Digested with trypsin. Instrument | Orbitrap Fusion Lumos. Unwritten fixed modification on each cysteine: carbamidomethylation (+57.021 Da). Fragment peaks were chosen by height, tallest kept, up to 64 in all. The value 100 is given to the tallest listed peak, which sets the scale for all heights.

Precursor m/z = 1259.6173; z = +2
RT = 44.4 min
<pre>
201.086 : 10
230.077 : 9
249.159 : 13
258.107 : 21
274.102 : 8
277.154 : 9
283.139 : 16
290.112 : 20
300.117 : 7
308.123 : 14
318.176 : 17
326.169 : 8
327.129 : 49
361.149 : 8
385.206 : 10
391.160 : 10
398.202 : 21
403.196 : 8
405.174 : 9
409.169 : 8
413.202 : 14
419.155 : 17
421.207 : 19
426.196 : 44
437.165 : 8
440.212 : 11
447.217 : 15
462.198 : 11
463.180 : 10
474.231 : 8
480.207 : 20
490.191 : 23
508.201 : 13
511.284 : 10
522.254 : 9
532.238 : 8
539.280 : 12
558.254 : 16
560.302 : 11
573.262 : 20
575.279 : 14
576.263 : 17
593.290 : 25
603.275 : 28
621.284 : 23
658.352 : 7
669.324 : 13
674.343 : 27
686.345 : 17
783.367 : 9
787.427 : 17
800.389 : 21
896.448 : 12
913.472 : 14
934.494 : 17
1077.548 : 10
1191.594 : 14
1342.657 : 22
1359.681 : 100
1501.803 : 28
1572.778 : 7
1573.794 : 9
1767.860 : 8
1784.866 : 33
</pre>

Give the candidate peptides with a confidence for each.
AEGSYILPDNVPANE(me)FLNLEGNK, 90%

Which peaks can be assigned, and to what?
201.086 [b(2)], 230.077 [int(DN)], 249.159 [int(YI-CO)], 258.107 [b(3)], 274.102 [int(EGS)], 277.154 [int(YI)], 283.139 [int(PAN)], 290.112 [int(GSY-H2O)], 308.123 [int(GSY)], 318.176 [y(3)], 326.169 [int(LPD)], 327.129 [b(4)-H2O], 405.174 [int(NE(me)F)], 421.207 [int(GSYI)], 426.196 [int(PDNV)], 437.165 [int(EGSY)], 440.212 [int(LPDN)], 447.217 [y(4)], 480.207 [a(5)], 490.191 [b(5)-H2O], 508.201 [b(5)], 560.302 [y(5)], 573.262 [int(PANE(me)F)], 593.290 [a(6)], 603.275 [b(6)-H2O], 621.284 [b(6)], 674.343 [y(6)], 686.345 [int(PANE(me)FL)], 787.427 [y(7)], 934.494 [y(8)], 1077.548 [y(9)], 1191.594 [y(10)], 1342.657 [y(12)-NH3], 1359.681 [y(12)], 1767.860 [y(16)-NH3], 1784.866 [y(16)]

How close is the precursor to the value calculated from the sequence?
The error is -7.4 ppm, given a calculated m/z of 1259.6266.